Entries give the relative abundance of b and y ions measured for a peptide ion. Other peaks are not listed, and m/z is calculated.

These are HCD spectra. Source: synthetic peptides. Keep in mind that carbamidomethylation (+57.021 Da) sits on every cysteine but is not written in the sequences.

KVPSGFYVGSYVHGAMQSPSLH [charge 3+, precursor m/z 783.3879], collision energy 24
    1060.997, 1000 "y20^2+"
    156.077, 345 "y1"
    228.171, 264 "b2"
    532.751, 149 "y10^2+"
    927.435, 149 "y9"
    1097.043, 126 "b21^2+"
    711.364, 92 "b13^2+"
    866.909, 92 "y16^2+"
    735.843, 80 "y14^2+"
    1110.531, 80 "y21^2+"
    453.246, 69 "y4"
    785.378, 69 "y15^2+"
    968.954, 69 "y18^2+"
    1012.470, 69 "y19^2+"
    540.278, 57 "y5"
    940.443, 57 "y17^2+"
    1064.494, 57 "y10"
    775.394, 46 "b15^2+"
    799.377, 46 "y7"
    269.161, 34 "y2"
    870.414, 34 "y8"
    948.459, 34 "b18^2+"
    1040.501, 34 "b20^2+"
    739.875, 23 "b14^2+"
    904.943, 23 "b17^2+"
    1284.662, 23 "b12"
    582.285, 11 "y11^2+"
    668.336, 11 "y6"
    707.333, 11 "y13^2+"
    840.914, 11 "b16^2+"

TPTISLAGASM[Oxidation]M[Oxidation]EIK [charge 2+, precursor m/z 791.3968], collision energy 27
    898.401, 1000 "y8"
    1169.554, 960 "y11"
    969.438, 930 "y9"
    1082.522, 370 "y10"
    199.108, 310 "b2"
    413.239, 280 "b4"
    300.155, 270 "b3"
    500.271, 250 "b5"
    684.393, 240 "b7"
    770.342, 230 "y6"
    1282.638, 190 "y12"
    740.873, 180 "y14^2+"
    841.379, 160 "y7"
    613.356, 150 "b6"
    1383.686, 140 "y13"
    147.113, 120 "y1"
    260.197, 70 "y2"
    812.451, 60 "b9"
    536.275, 50 "y4"
    1435.681, 50 "b14"
    1322.597, 40 "b13"
    389.239, 30 "y3"
    485.223, 30 "y9^2+"
    641.823, 20 "y12^2+"
    692.347, 10 "y13^2+"
    1193.554, 10 "b12"

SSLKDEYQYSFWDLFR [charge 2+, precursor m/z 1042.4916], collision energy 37
    435.271, 1000 "y3"
    1133.542, 500 "y8"
    970.478, 480 "y7"
    175.119, 460 "y1"
    1261.600, 370 "y9"
    1668.733, 360 "y12"
    1424.663, 320 "y10"
    531.277, 270 "b5"
    1553.706, 220 "y11"
    550.298, 210 "y4"
    883.446, 210 "y6"
    322.187, 170 "y2"
    736.378, 160 "y5"
    175.071, 140 "b2"
    660.320, 110 "b6"
    1796.828, 60 "y13"
    898.918, 50 "y13^2+"
    288.155, 40 "b3"
    631.304, 40 "y9^2+"
    777.357, 30 "y11^2+"
    823.383, 30 "b7"
    951.442, 20 "b8"

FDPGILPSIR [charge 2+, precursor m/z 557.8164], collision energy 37
    472.288, 1000 "y4"
    585.372, 580 "y5"
    755.477, 550 "y7"
    852.530, 310 "y8"
    426.769, 200 "y8^2+"
    698.456, 190 "y6"
    175.119, 100 "y1"
    263.103, 70 "b2"
    375.235, 30 "y3"
    417.177, 30 "b4"
    288.203, 20 "y2"
    530.261, 20 "b5"

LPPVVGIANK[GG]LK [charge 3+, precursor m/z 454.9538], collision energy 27
    563.355, 1000 "b6"
    687.415, 820 "y5"
    576.859, 800 "y10^2+"
    616.378, 800 "y4"
    211.144, 530 "b2"
    625.385, 430 "y11^2+"
    407.265, 380 "b4"
    857.520, 360 "y7"
    956.589, 360 "y8"
    147.113, 340 "y1"
    676.439, 290 "b7"
    502.335, 210 "y3"
    344.211, 140 "y5^2+"
    800.499, 130 "y6"
    478.798, 80 "y8^2+"
    506.334, 80 "b5"
    308.197, 40 "b3"
    308.692, 40 "y4^2+"
    400.753, 40 "y6^2+"
    1055.657, 30 "y9"
    260.197, 20 "y2"
    429.264, 20 "y7^2+"
    528.332, 20 "y9^2+"

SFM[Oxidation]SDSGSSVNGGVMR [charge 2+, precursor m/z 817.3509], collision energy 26
    1252.559, 1000 "y13"
    1050.500, 950 "y11"
    963.468, 690 "y10"
    633.314, 640 "y6"
    819.414, 450 "y8"
    906.446, 430 "y9"
    700.301, 400 "y14^2+"
    382.143, 340 "b3"
    519.271, 290 "y5"
    1165.527, 290 "y12"
    732.382, 250 "y7"
    306.159, 210 "y2"
    175.119, 190 "y1"
    235.108, 180 "b2"
    584.202, 120 "b5"
    405.228, 100 "y3"
    1399.594, 100 "y14"
    462.249, 90 "y4"
    469.175, 80 "b4"

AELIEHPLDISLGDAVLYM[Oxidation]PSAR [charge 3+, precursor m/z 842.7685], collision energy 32
    740.340, 1000 "y6"
    853.424, 900 "y7"
    430.241, 800 "y4"
    1131.604, 560 "b10"
    577.276, 390 "y5"
    1218.636, 390 "b11"
    1018.520, 370 "b9"
    952.492, 330 "y8"
    790.409, 270 "b7"
    201.087, 260 "b2"
    693.357, 250 "b6"
    1574.806, 230 "b15"
    314.171, 210 "b3"
    752.388, 210 "b14^2+"
    1195.578, 150 "y11"
    609.822, 130 "b11^2+"
    787.907, 130 "b15^2+"
    175.119, 120 "y1"
    1138.556, 100 "y10"
    1023.529, 90 "y9"
    1503.769, 90 "b14"
    1331.721, 80 "b12"
    370.673, 70 "y6^2+"
    694.875, 70 "b13^2+"
    566.306, 60 "b10^2+"
    666.364, 60 "b12^2+"
    903.493, 60 "b8"
    1388.742, 60 "b13"
    246.156, 50 "y2"
    427.215, 50 "y7^2+"
    1107.067, 50 "y20^2+"
    1673.875, 50 "b16"
    556.298, 40 "b5"

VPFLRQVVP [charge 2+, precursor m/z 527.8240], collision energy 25
    939.577, 1000 "b8"
    470.292, 960 "b8^2+"
    420.758, 860 "b7^2+"
    116.071, 770 "y1"
    840.509, 480 "b7"
    478.290, 260 "y8^2+"
    215.139, 150 "y2"
    371.224, 140 "b6^2+"
    858.520, 140 "y7"
    955.572, 70 "y8"
    197.128, 60 "b2"
    741.441, 50 "b6"
    711.451, 30 "y6"

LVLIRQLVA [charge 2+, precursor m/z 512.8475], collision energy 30
    812.535, 1000 "y7"
    213.160, 500 "b2"
    836.572, 410 "b7"
    723.488, 320 "b6"
    699.451, 230 "y6"
    362.247, 150 "b6^2+"
    189.123, 120 "y2"
    586.367, 110 "y5"
    326.244, 80 "b3"
    418.789, 70 "b7^2+"
    911.604, 70 "y8"
    595.429, 30 "b5"
    935.640, 30 "b8"
    406.771, 20 "y7^2+"

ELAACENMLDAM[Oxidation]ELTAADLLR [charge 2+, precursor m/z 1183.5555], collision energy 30
    1334.662, 1000 "y12"
    759.436, 952 "y7"
    658.388, 746 "y6"
    587.351, 651 "y5"
    401.287, 635 "y3"
    872.520, 540 "y8"
    1219.635, 524 "y11"
    1447.746, 492 "y13"
    1001.563, 460 "y9"
    175.119, 397 "y1"
    516.314, 381 "y4"
    314.171, 349 "b3"
    243.134, 333 "b2"
    1148.598, 302 "y10"
    1578.787, 270 "y14"
    288.203, 254 "y2"
    919.365, 238 "b8"
    385.208, 190 "b4"
    545.239, 159 "b5"
    674.281, 79 "b6"
    788.324, 79 "b7"
    1692.829, 79 "y15"

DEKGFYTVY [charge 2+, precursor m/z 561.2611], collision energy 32
    182.081, 1000 "y1"
    841.373, 210 "b7"
    281.150, 190 "y2"
    740.325, 180 "b6"
    577.262, 130 "b5"
    940.441, 70 "b8"
    245.077, 60 "b2"
    373.172, 50 "b3"
    430.193, 50 "b4"
    877.445, 40 "y7"

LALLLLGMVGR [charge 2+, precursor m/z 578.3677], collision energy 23
    519.271, 1000 "y5"
    632.355, 650 "y6"
    745.439, 600 "y7"
    524.381, 440 "b5"
    411.297, 390 "b4"
    298.213, 370 "b3"
    637.465, 350 "b6"
    858.523, 340 "y8"
    486.307, 230 "y9^2+"
    185.128, 180 "b2"
    971.607, 100 "y9"
    331.209, 70 "y3"

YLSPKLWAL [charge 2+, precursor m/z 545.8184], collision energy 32
    814.482, 1000 "y7"
    277.155, 980 "b2"
    727.450, 680 "y6"
    132.102, 620 "y1"
    203.139, 300 "y2"
    630.397, 220 "y5"
    364.187, 180 "b3"
    959.535, 150 "b8"
    888.498, 140 "b7"
    702.419, 110 "b6"
    927.566, 100 "y8"
    295.171, 90 "b5^2+"
    364.229, 60 "y6^2+"
    389.218, 60 "y3"
    502.302, 40 "y4"
    480.271, 20 "b8^2+"
    589.334, 20 "b5"

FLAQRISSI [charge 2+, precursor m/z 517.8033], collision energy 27
    774.447, 1000 "y7"
    261.160, 230 "b2"
    703.410, 150 "y6"
    887.531, 120 "y8"
    219.134, 80 "y2"
    816.473, 70 "b7"
    575.351, 60 "y5"
    729.441, 50 "b6"
    903.505, 50 "b8"
    132.102, 40 "y1"
    616.357, 30 "b5"
    306.166, 20 "y3"
    332.197, 20 "b3"
    387.727, 20 "y7^2+"
    444.269, 20 "y8^2+"